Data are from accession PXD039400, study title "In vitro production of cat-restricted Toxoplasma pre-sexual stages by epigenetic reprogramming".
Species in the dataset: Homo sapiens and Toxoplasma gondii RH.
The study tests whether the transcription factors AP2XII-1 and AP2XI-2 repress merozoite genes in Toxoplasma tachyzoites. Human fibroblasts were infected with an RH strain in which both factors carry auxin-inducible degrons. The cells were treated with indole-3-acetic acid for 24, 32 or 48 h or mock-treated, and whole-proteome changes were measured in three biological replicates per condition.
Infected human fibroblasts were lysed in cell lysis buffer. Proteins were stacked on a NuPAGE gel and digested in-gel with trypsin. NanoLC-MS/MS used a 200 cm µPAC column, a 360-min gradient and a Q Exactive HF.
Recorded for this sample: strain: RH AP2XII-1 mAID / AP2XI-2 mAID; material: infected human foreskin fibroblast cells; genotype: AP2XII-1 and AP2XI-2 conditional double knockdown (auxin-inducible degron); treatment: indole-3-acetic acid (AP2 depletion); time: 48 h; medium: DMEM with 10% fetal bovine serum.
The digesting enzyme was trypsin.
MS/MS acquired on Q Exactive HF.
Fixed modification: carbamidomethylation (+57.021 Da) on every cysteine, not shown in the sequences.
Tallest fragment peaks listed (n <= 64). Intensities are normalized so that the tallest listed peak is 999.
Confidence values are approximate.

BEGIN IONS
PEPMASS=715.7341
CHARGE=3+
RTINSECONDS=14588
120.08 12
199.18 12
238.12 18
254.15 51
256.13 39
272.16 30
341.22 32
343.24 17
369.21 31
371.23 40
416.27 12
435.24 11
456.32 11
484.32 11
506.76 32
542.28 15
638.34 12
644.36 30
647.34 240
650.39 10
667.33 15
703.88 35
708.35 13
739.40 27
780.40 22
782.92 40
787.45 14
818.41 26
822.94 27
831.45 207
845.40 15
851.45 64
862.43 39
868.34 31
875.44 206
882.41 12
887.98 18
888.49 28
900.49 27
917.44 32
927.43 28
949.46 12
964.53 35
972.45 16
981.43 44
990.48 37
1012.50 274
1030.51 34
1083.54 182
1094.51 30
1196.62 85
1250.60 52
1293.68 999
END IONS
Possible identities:
1) GTLVLPSALPLAHGCLEALGR, probability 99%
Modified residues: only the fixed ones
Molecular formula: C95H161N27O27S
Monoisotopic mass: 2144.1776 Da
Bonds covered: 13 of 20
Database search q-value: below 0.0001
Source protein: V-type proton ATPase subunit a (BN1205_022810, B6KJX9)
Residues: 12-32
Protein's organism: Toxoplasma gondii
Observed mass: 2144.180 Da
Annotated peaks:
- internal-PSA-H2O, 238.12
- b3-H2O, 254.15
- internal-PSA, 256.13
- b3, 272.16
- a4, 343.24
- internal-LPSA, 369.21
- b4, 371.23
- y4, 416.27
- a5, 456.32
- b5, 484.32
- y9++, 506.76
- y10++, 542.28
- y12-H2O++, 638.34
- y12++, 647.34
- b7-H2O, 650.39
- y13++, 703.88
- y14++, 739.40
- y15++, 782.92
- y7, 818.41
- y16-NH3++, 822.94
- y16++, 831.45
- y8, 875.44
- y17++, 887.98
- y17++ 13C, 888.49
- y9, 1012.50
- y10, 1083.54
- y11, 1196.62
- y12, 1293.68